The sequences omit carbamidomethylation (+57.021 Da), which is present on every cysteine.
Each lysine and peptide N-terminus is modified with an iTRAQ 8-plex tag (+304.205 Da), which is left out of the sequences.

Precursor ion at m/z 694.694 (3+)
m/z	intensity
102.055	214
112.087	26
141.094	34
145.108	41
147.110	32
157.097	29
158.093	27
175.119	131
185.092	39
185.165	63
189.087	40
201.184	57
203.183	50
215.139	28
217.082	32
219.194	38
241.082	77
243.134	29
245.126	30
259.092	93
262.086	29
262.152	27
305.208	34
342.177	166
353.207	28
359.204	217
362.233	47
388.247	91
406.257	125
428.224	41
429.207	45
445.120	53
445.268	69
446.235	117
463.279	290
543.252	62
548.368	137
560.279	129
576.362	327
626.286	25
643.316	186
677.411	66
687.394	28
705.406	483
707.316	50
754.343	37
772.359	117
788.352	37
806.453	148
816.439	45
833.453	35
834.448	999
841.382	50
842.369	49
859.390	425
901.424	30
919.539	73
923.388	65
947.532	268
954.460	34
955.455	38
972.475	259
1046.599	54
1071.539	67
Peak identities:
175.12 y1
262.15 y2
359.20 y3
446.24 y4
560.28 y5
707.32 y6
923.39 y8
406.26 b1
463.28 b2
576.36 b3
705.41 b4
834.45 b5
947.53 b6
1046.60 b7
158.09 y1-NH3
245.13 y2-NH3
342.18 y3-NH3
428.22 y4-H2O
429.21 y4-NH3
543.25 y5-NH3
643.32 y6-CH4SO
772.36 y7-CH4SO
859.39 y8-CH4SO
972.48 y9-CH4SO
1071.54 y10-CH4SO
445.27 b2-H2O
687.39 b4-H2O
816.44 b5-H2O
548.37 a3
677.41 a4
806.45 a5
919.54 a6
157.10 int SP-CO
185.09 int SP
189.09 int SE-CO
215.14 int LE-CO
217.08 int SE
241.08 int EE-H2O
243.13 int LE
259.09 int EE
262.09 int M(ox)N
102.06 immonium E
112.09 immonium R-NH3
305.21 tag ion
Likeliest peptide: TGLEELVLSEM(ox)NSPSR
Estimated probability: 99%
Chemical formula: C80[13C]7H148N23[15N]O32S; Intensity explained: 87%; Bond coverage: 14 of 15; Protein match: GRIP1-associated protein 1 (Gripap1, Q9JHZ4); Order taken from the database: S9-E10

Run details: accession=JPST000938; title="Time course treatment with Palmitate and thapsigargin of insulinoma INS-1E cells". The sample derives from Rattus rattus. Sample conditions: material: INS-1E insulinoma cells; strain: INS-1E. The digesting enzyme was trypsin. The instrument was LTQ Orbitrap Velos, and the fragmentation method was HCD.